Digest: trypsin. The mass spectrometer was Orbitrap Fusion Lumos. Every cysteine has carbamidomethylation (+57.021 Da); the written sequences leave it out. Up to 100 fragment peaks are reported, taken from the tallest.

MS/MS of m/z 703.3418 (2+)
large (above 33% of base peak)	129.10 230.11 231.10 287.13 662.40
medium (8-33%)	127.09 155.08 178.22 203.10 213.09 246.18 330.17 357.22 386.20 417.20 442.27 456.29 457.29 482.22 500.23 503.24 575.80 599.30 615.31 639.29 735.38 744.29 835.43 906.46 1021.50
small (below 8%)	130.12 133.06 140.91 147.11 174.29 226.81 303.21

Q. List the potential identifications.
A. TEVSTVSSTQVGPN, 0.99

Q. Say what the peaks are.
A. 230.11: y2+ | 287.13: y3+ | 231.10: b2+ | 155.08: internal GP | 386.20: y4+ | 330.17: b3+ | 203.10: a2+ | 127.09: internal GP-CO | 599.30: b6-H2O+ | 615.31: y6+ | 417.20: b4+ | 213.09: b2-H2O+ | 133.06: y1+